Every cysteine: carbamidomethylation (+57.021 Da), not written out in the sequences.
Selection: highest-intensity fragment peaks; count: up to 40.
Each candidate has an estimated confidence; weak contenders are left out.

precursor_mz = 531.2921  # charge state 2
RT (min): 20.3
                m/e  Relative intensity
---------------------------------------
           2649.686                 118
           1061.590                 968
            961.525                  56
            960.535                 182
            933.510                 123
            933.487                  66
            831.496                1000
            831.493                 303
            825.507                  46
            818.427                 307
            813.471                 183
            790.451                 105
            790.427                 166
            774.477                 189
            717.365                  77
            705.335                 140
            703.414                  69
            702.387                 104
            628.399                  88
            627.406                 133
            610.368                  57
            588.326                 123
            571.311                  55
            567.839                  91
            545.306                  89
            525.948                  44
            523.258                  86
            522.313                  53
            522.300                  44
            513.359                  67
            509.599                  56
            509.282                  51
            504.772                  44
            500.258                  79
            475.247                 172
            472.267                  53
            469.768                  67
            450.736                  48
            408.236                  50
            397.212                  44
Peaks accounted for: [(513.36, "y4+"), (627.41, "y5+ +N"), (774.48, "y6+ +F"), (831.49, "y7+ +G"), (960.54, "y8+ +E"), (705.34, "b6+"), (818.43, "b7+ +L"), (610.37, "y5-NH3+"), (472.27, "y8-NH3++"), (790.43, "a7+"), (522.30, "prec-H2O++"), (1061.59, "prec+"), (475.25, "internal GFNR")]
Proposed peptide: TEGFNRLPK
Confidence: very high
Runners-up: -
Modifications: none | Formula: C47H76N14O14 | Error: +2.9 ppm | Share of listed intensity explained: 48% | Bonds covered: 7 of 8 | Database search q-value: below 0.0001 | Species: Arabidopsis thaliana | Precursor neutral mass: 1060.570 Da | Order not fixed by the main ion series: P8-K9

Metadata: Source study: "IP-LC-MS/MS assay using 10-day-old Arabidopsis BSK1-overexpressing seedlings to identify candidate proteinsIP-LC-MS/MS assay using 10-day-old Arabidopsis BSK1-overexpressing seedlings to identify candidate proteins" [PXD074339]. The analysed material came from Arabidopsis thaliana. Protein digestion was performed with trypsin. Run on timsTOF Pro, fragmented with CID.